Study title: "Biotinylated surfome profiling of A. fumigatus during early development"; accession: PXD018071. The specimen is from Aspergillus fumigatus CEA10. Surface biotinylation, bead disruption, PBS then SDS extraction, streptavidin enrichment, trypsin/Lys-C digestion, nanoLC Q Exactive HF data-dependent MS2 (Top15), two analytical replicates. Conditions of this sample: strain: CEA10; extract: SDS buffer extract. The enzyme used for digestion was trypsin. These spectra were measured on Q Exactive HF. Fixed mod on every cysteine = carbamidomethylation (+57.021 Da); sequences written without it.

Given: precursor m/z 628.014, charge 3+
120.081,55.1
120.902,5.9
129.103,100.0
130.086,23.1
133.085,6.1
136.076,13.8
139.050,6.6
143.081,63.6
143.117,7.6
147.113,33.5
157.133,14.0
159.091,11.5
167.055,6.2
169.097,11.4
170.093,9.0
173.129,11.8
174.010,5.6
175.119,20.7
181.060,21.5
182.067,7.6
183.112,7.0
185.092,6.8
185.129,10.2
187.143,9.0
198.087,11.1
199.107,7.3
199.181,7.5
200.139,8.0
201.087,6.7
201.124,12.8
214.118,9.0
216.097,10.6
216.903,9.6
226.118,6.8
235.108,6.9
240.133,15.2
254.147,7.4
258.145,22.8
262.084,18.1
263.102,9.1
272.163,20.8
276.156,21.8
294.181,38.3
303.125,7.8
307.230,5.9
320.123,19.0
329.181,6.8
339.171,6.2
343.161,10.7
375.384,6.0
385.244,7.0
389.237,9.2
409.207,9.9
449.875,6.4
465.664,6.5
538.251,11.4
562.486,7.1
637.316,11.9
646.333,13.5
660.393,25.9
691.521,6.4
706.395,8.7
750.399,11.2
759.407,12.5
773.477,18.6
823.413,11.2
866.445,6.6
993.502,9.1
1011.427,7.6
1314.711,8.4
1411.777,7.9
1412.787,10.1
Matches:
* AAAEKPPTQSQISALIEK - 99%
PTMs: none
Molecular formula: C82H140N22O28
Theoretical neutral mass: 1881.0207 Da
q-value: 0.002
Organism: Aspergillus fumigatus
Residues the ladder does not order: P6-Q11, S13-L15
Interpreted peaks:
- 129.103: y1-H2O
- 130.086: y1-NH3
- 143.081: b2
- 147.113: y1
- 214.118: b3
- 258.145: y2-H2O
- 276.156: y2
- 329.181: AEK internal
- 343.161: b4
- 385.244: ISAL internal
- 389.237: y3
- 646.333: b13-H2O(2+)
- 660.393: y6
- 706.395: y13(2+)
- 773.477: y7
- 1411.777: y13
- 1412.787: y13 iso1